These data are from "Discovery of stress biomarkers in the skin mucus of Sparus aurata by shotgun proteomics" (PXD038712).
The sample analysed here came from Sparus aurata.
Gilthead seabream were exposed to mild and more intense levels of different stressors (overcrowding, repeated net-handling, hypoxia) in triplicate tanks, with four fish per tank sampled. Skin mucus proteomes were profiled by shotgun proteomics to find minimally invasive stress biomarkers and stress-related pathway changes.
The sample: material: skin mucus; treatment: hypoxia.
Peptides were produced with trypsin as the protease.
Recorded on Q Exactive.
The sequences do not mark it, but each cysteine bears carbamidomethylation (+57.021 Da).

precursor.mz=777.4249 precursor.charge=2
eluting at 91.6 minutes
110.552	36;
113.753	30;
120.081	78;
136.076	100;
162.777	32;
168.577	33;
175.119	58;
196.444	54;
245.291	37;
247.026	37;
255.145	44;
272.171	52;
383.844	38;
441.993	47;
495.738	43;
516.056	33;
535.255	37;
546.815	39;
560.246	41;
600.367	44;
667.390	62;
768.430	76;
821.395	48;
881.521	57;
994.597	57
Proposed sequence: (pyro)-QRYEILTPNAIPR
Estimated confidence: 99%
Formula: C70H112N20O20
Error: -0.6 ppm
Intensity explained: 45%
Bonds covered: 6 of 12
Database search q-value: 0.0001
Source protein: Myosin-10-like (myh14, A0A671X9Y8)
Protein positions: 786-798
Species: Sparus aurata
Precursor neutral mass: 1552.835 Da
Stretches of unproven order: Q1-E4, P8-I11
Peak labels:
110.552	36 unknown;
113.753	30 unknown;
120.081	78 unknown;
136.076	100 immonium Y;
162.777	32 unknown;
168.577	33 unknown;
175.119	58 y1;
196.444	54 unknown;
245.291	37 unknown;
247.026	37 unknown;
255.145	44 y2-NH3;
272.171	52 y2;
383.844	38 unknown;
441.993	47 unknown;
495.738	43 unknown;
516.056	33 unknown;
535.255	37 unknown;
546.815	39 unknown;
560.246	41 b4;
600.367	44 unknown;
667.390	62 y6;
768.430	76 y7;
821.395	48 unknown;
881.521	57 y8;
994.597	57 y9